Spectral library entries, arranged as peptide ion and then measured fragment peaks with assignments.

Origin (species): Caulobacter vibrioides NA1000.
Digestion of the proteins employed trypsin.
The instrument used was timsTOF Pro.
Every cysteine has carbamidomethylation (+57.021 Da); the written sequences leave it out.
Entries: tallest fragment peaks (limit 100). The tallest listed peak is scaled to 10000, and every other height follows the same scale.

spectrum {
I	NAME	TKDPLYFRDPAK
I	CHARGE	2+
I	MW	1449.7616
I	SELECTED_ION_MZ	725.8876
229.134/282
231.152/376
297.191/264 y3-18
315.201/869 y3
316.211/197
327.174/363
345.166/130
345.178/1317 b3
357.154/331
357.163/242
359.120/314
369.183/242
393.072/107
411.232/197
430.230/166 y4
454.623/443
461.266/197
481.088/305
488.200/193
507.167/220
555.290/341
559.709/341
560.316/143
586.330/152 y5
591.364/152
599.324/188
606.299/233
612.330/376
618.352/233
625.386/251
626.685/354
631.312/228
631.332/148
632.307/273
641.307/211
652.929/408
661.845/251
673.211/143
673.252/323
688.329/278
696.325/676
698.236/211
699.856/117
707.835/296
708.817/224
709.875/255
716.909/296
717.834/318
720.433/331
721.164/296
727.873/363
729.489/175
732.375/273
733.411/300 y6
740.406/242
751.392/125
768.368/211
775.258/125
792.393/125
792.424/103
793.397/220
794.405/358
841.447/175
848.444/139
895.383/363
896.449/211 y7
897.469/148
929.980/220
932.503/197
942.331/197
949.305/193
966.557/130
976.463/139
986.415/184
1005.496/157
1009.532/193 y8
1012.530/273
1059.351/188
1075.518/148
1076.537/184
1094.543/161
1096.524/287
1106.599/3019 y9
1108.605/408
1108.650/233
1130.517/121
1132.472/143
1137.588/233
1141.572/125
1203.596/170 y10-18
1221.635/1438 y10
1222.604/148
1223.636/1107
1243.573/139
1305.651/125
1323.669/117
1392.664/1053
1433.737/605
1450.772/10000 precursor
}
Probability correct: 99%

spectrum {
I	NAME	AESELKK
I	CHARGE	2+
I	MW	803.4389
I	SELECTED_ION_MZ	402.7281
212.066/1403
219.100/1241
226.095/713
230.092/1564
241.077/2460
242.185/1448
256.094/1288
257.197/1379 y2-18
262.009/1403
270.123/1172
275.205/4299 y2
282.020/1058
293.129/1196
298.071/1011
298.101/873
301.106/2069
302.693/1816
304.163/1310
312.158/1632 internal SEL-18
313.124/782
319.186/1448
328.026/873
329.114/1058
329.160/1494
330.166/1724 internal SEL
338.590/1149
340.124/1172
341.217/828
347.116/1403
347.178/1149
356.164/1517
358.203/3013 y6-18^2+
363.210/1379
363.687/1609
366.147/873
371.157/1747
372.188/2368
381.139/1448
381.640/1840
384.715/713
388.293/6733 y3
389.126/759
394.700/1747
399.151/1564 b4-18
400.180/759
405.211/897
409.221/1127
417.260/1080
418.253/851
422.240/1356
423.184/1586
441.198/1104
446.237/2551
448.224/690
459.213/735
460.212/1104
464.291/713
472.196/1218
476.272/1241
477.271/1564
482.298/1011
483.256/1885
485.227/1333
487.259/1702
499.316/1954 y4-18
499.341/1586
511.240/1196
517.344/6113 y4
517.403/804
546.255/1747
546.290/2046
557.269/1403
560.253/1058
568.242/1517
568.359/1403
569.330/1632
572.273/989
576.285/1494
587.350/2000 y5-17
587.370/1702
591.333/1011
599.165/759
603.238/1218
604.366/10000 y5
606.369/4736
608.188/989
614.307/873
614.346/920
643.273/1403
643.293/1931
646.317/1862
659.313/1471
674.390/4023
677.363/690
679.233/2000
691.319/942
716.392/1196 y6-17
733.346/2620
733.407/5703 y6
736.413/1816
}
Probability correct: 99%

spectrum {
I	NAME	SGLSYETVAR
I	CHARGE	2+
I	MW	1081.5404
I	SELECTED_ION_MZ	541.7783
243.147/457
246.154/817 y2
258.143/703 b3
304.155/400
314.114/523
316.161/359
327.175/392
329.663/613
330.169/400 internal ETV
339.205/417
341.200/596
345.110/433
345.170/1185
345.179/1650 b4
345.219/359 y3
347.231/311
377.140/588
379.188/327
380.141/311
383.238/441
411.165/678
421.209/278 internal GLSY
427.623/596
428.258/703 y4-18
433.198/409
435.204/376
445.208/294
446.273/2581 y4
446.295/359
451.146/588
456.256/498
458.264/498
462.232/270
463.186/555
480.241/253
480.744/678
489.257/531 y9-18^2+
489.601/760
490.235/1185 b5-18
499.238/229
501.768/523
503.259/703
505.695/695
508.248/400 b5
509.781/637
512.233/311
516.273/833
518.272/539
518.604/670
520.690/515
522.271/2427
524.268/1323
532.709/417
533.279/580
533.305/351
534.263/433
534.395/155
535.234/376
545.286/400
552.327/311
554.286/319
554.786/727
557.313/466 y5-18
569.333/1584
575.316/5215 y5
581.295/457
593.256/270
633.287/294
658.297/400
675.333/605
684.413/335
707.380/441
724.412/270
727.361/245
728.360/466
738.381/7402 y6
753.151/294
768.346/253
790.389/605
796.388/180
798.351/229
798.382/311
807.405/784 y7-18
808.189/221
818.450/319
821.420/212
825.373/474
825.410/10000 y7
835.381/425
835.404/196
836.393/482
856.438/237
859.309/425
897.493/335
901.473/278
938.509/327 y8
995.508/392 y9
999.775/131
1030.465/327
1033.528/409
}
Probability correct: 99%